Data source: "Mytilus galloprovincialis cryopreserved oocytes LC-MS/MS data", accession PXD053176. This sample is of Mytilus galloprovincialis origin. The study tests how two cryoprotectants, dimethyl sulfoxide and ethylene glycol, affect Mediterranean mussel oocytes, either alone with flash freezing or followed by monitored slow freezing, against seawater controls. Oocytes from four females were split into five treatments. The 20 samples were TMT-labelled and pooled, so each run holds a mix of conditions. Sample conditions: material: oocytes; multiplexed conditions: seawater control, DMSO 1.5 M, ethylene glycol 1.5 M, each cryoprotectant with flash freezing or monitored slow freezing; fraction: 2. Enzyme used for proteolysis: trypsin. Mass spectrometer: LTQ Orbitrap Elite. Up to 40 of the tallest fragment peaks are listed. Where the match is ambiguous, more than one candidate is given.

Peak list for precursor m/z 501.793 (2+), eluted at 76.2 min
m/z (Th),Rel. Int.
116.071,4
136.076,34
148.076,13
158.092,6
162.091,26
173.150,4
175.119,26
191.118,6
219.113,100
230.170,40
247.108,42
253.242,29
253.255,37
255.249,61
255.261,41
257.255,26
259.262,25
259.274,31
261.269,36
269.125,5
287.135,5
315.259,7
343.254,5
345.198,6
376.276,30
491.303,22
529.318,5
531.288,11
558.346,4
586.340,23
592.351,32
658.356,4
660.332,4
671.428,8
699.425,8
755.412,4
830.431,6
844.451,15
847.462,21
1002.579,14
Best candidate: [+229.1629]-LEGGLER
P(correct): 0.90
Chemical formula: C40[13C]4H76N11[15N]O14
Backbone bonds with an ion: 6 of 6
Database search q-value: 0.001
Observed mass: 1001.571 Da
Order taken from the database: none
Labelled peaks:
158.09 y1-NH3
175.12 y1
230.17 cleaved tag
287.14 y2-NH3
315.26 a1
343.25 b1
529.32 b3
531.29 y5
558.35 a4
586.34 b4
660.33 y6
671.43 a5
699.43 b5
1002.58 precursor